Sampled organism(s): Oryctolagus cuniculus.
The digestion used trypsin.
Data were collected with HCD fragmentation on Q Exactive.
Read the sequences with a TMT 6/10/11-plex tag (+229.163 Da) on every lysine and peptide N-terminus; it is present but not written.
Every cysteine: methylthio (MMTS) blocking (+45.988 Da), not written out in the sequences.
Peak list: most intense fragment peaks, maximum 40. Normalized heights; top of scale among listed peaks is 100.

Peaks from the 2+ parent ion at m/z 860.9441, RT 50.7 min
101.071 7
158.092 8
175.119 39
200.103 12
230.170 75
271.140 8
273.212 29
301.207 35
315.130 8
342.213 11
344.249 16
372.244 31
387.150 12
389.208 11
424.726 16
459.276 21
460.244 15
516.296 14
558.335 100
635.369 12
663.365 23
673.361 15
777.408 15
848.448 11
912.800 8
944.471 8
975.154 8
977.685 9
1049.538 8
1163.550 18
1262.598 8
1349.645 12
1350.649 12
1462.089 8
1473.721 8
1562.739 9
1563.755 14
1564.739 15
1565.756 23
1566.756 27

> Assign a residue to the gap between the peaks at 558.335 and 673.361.
The peaks are 115.026 apart, matching aspartate (D) with residue mass 115.027.

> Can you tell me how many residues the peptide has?
Residues: 15.

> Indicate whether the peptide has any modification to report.
No reportable modification.

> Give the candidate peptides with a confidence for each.
AASGFNAAEDAQALR
Probability: 0.99

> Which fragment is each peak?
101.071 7 Imm-Q
158.092 8 y1-17
175.119 39 y1
200.103 12 AQ internal
230.170 75 whole tag
271.140 8 AQA internal
273.212 29 a1
301.207 35 b1
315.130 8 DAQ internal
342.213 11 y3-17
344.249 16 a2
372.244 31 b2
387.150 12 AAED internal
389.208 11 none
424.726 16 none
459.276 21 b3
460.244 15 none
516.296 14 b4
558.335 100 y5
635.369 12 a5
663.365 23 b5
673.361 15 y6
777.408 15 b6
848.448 11 b7
912.800 8 none
944.471 8 y9
975.154 8 none
977.685 9 none
1049.538 8 none
1163.550 18 b10
1262.598 8 y12
1349.645 12 y13
1350.649 12 y13 M+1
1462.089 8 none
1473.721 8 none
1562.739 9 none
1563.755 14 none
1564.739 15 none
1565.756 23 none
1566.756 27 none

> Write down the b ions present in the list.
b1, b2, b3, b4, b5, b6, b7 and b10.